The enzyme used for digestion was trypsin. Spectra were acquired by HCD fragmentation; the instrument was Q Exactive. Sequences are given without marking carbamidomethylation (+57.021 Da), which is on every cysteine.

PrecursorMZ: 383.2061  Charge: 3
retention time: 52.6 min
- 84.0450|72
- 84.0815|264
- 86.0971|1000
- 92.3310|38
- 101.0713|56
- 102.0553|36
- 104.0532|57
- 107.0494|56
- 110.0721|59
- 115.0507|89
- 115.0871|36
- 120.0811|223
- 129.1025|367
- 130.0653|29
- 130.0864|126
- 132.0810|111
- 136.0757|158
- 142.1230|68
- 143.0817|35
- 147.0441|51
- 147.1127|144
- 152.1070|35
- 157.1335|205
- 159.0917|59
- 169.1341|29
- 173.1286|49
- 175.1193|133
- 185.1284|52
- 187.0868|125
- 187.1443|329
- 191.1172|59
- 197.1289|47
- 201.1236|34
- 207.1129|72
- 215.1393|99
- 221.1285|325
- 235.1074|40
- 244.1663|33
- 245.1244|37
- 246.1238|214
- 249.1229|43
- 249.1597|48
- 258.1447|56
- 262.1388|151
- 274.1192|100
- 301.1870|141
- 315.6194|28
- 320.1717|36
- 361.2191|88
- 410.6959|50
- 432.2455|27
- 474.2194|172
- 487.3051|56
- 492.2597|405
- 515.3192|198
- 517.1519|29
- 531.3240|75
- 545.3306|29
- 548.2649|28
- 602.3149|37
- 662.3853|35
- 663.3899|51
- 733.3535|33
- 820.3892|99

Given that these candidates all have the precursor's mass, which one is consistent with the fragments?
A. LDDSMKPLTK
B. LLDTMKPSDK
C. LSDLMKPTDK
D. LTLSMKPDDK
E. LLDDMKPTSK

D (LTLSMKPDDK). A count of matched b and y ions gives 1 for A, 2 for B, 3 for C, 8 for D and 2 for E.

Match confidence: 99%
Peak labels: {"immonium L/I": 86.0971, "y1-H2O": 129.1025, "a2": 187.1443, "immonium K-NH3": 84.0815, "y4": 474.2194, "y2": 262.1388, "y1": 147.1127, "y1-NH3": 130.0864, "y7": 820.3892, "b2": 215.1393, "immonium M": 104.0532, "y7^2": 410.6959, "b2-H2O": 197.1289, "y5": 602.3149, "y6": 733.3535}